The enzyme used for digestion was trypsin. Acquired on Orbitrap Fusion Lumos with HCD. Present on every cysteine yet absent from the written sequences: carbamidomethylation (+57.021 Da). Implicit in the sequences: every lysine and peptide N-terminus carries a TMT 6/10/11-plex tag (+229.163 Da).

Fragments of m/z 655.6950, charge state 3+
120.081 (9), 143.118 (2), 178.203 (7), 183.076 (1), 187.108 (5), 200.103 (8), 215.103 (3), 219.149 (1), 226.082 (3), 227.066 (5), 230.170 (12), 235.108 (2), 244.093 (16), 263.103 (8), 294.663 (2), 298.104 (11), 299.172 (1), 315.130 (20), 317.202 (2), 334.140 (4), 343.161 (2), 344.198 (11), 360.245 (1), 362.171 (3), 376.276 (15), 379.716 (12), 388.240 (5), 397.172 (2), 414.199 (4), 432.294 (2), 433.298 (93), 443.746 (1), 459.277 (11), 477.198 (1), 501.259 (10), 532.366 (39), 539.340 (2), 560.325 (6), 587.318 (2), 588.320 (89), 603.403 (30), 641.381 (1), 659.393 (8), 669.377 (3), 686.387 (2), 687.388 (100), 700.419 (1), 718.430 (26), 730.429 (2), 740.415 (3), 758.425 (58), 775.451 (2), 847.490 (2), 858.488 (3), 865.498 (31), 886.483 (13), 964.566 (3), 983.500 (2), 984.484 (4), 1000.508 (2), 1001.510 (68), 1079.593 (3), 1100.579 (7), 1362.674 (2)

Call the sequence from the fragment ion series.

Precursor: m/z 655.6950; charge: 3+; neutral mass: 1964.063 Da.

y ladder from the C-terminus, baseline water + proton = 19.018:
y1 376.276: +357.258 = K(+229.16)
y2 433.298: +57.022 = G
y3 532.366: +99.068 = V
y4 603.403: +71.037 = A
y5 718.430: +115.027 = D
y6 865.498: +147.068 = F
y7 964.566: +99.068 = V
y8 1079.593: +115.027 = D
The last y ion falls 885.48 short of MH+, which corresponds to an unread stretch

Here is the b series, read from the N-terminus and starting from a proton (1.007):
b1 317.202: +316.195 = S with the terminal +229.16
b2 388.240: +71.038 = A
b3 459.277: +71.037 = A
b4 588.320: +129.043 = E
b5 687.388: +99.068 = V
b6 758.425: +71.037 = A
b7 886.483: +128.058 = Q
b8 1001.510: +115.027 = D
b9 1100.579: +99.069 = V
b11 1362.674: +262.095 = tentatively D + F, or M + M, order unknown

SAAEVAQDVFDAVGK matches; calculated mass 1964.062 Da.

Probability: 99%
Ions assigned:
* 687.388 = b5
* 433.298 = y2
* 588.320 = b4
* 1001.510 = b8
* 758.425 = b6
* 532.366 = y3
* 865.498 = y6
* 603.403 = y4
* 718.430 = y5
* 315.130 = int(AQD)
* 244.093 = int(QD)
* 376.276 = y1
* 886.483 = b7
* 230.170 = tag ion
* 459.277 = b3
* 120.081 = F immonium
* 263.103 = int(FD)
* 200.103 = int(AQ)
* 659.393 = a5
* 1100.579 = b9
* 560.325 = a4
* 187.108 = int(DV-CO)
* 388.240 = b2
* 984.484 = b8-NH3
* 334.140 = int(FDA)
* 414.199 = int(VAQD)
* 669.377 = b5-H2O
* 1079.593 = y8
* 740.415 = b6-H2O
* 362.171 = int(DVF)
* 964.566 = y7
* 858.488 = a7
* 215.103 = int(DV)
* 847.490 = y6-H2O
* 235.108 = int(FD-CO)
* 317.202 = b1
* 343.161 = int(QDV)
* 730.429 = a6
* 1362.674 = b11
* 983.500 = b8-H2O
* 700.419 = y5-H2O
* 477.198 = int(DVFD)
* 360.245 = a2
* 299.172 = int(VAQ)